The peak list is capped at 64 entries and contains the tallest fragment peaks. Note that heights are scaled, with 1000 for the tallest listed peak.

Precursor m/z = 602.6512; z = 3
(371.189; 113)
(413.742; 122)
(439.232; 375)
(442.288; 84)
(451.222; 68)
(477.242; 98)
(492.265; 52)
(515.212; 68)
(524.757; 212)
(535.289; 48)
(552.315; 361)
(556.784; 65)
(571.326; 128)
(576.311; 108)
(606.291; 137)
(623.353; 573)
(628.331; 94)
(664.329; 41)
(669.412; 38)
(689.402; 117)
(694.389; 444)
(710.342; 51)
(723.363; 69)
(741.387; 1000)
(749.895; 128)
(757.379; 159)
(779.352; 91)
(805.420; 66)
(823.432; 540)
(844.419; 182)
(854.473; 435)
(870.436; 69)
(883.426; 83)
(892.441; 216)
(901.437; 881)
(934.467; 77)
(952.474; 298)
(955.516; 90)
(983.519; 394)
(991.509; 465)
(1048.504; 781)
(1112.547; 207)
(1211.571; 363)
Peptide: LIRENDLEEAALYTR, high, 99%
Modified residues: none
Explained intensity: 49%
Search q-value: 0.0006
Neutral mass: 1804.932 Da
Annotated peaks: 741.39: b6, 623.35: y5, 823.43: y7, 694.39: y6, 854.47: b7, 983.52: b8, 439.23: y3, 552.32: y4, 952.47: y8, 757.38: b13-NH3 2+, 934.47: y8-H2O, 805.42: y7-H2O, 556.78: b9 2+, 492.27: b8 2+, 535.29: y4-NH3

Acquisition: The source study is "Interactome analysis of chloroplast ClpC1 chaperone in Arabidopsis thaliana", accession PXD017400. Taxonomy: Arabidopsis thaliana. Recorded for this sample: material: rosette leaf, StrepTactin affinity eluate. Protease: trypsin. The mass spectrometer used for acquisition was Q Exactive.